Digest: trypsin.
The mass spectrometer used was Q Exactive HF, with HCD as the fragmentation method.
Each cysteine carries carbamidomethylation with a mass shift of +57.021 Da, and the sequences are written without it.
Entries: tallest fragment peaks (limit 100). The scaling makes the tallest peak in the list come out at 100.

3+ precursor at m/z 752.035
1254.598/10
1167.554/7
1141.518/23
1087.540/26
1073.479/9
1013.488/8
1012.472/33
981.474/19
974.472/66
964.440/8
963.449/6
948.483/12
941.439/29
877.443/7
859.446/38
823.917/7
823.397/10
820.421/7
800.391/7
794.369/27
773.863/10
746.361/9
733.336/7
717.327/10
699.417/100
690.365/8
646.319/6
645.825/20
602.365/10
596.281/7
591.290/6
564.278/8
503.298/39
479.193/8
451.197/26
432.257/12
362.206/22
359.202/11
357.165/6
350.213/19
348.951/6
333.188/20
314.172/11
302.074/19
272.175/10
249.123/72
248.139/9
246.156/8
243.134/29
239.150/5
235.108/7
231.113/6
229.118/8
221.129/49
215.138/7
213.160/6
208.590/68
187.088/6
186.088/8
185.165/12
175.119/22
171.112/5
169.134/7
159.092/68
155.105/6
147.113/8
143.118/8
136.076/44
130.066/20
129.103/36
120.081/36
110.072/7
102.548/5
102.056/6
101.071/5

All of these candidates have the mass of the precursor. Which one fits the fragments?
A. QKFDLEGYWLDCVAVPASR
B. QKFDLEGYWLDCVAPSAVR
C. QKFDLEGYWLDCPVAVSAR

C, peptide QKFDLEGYWLDCPVAVSAR. b and y ion matches: 9 for A, 9 for B and 13 for C.

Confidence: high
Annotated peaks:
699.417 y7+
159.092 W immonium
974.472 y9+
136.076 Y immonium
503.298 y5+
859.446 y8+
120.081 b2-H2O++
243.134 int LE
1087.540 y10+
175.119 y1+
333.188 y3+
981.474 b8+
350.213 y7++
432.257 y4+
602.365 y6+
746.361 precursor-NH3+++
246.156 y2+
964.440 b8-NH3+
143.118 int VA-CO
229.118 int DL
1167.554 b9+
800.391 b7-H2O+
215.138 int LE-CO
963.449 b8-H2O+
102.056 E immonium
101.071 a1+
171.112 int VA
239.150 b2-H2O+